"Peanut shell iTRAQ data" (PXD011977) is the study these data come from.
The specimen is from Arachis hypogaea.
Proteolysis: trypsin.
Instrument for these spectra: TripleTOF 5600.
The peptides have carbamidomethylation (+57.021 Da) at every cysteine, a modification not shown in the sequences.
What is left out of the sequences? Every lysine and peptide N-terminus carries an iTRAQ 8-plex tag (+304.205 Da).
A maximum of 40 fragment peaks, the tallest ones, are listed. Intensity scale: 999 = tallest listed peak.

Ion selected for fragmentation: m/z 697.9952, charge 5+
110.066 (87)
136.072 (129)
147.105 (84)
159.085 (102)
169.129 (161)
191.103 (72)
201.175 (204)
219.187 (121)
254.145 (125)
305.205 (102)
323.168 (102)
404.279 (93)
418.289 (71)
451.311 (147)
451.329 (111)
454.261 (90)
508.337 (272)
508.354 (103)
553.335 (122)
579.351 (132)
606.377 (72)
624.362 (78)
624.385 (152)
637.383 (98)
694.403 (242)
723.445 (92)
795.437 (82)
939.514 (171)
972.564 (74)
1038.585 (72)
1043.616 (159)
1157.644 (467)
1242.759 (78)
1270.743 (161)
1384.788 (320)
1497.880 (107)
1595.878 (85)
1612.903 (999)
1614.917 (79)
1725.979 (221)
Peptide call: AERPTLANINLDIPVGSLVAVVGSTGEGK, almost certain, 99%
PTMs: only the fixed ones | Molecular formula: C139[13C]14H261N41[15N]2O48 | Error: -9.1 ppm | Explained intensity: 61% | Bond coverage: 15 of 28 | Residues the ladder does not order: A1-L6, P14-V21, G23-S24
Peak labels:
1612.903 → b12
1157.644 → b8
1384.788 → b10
508.337 → y2
694.403 → y4
1725.979 → b13
939.514 → y7
1270.743 → b9
1043.616 → b7
451.311 → y1
553.335 → internal PVGSLV
1497.880 → b11
637.383 → y3
1595.878 → b12-NH3
795.437 → y5
972.564 → b6
1038.585 → y8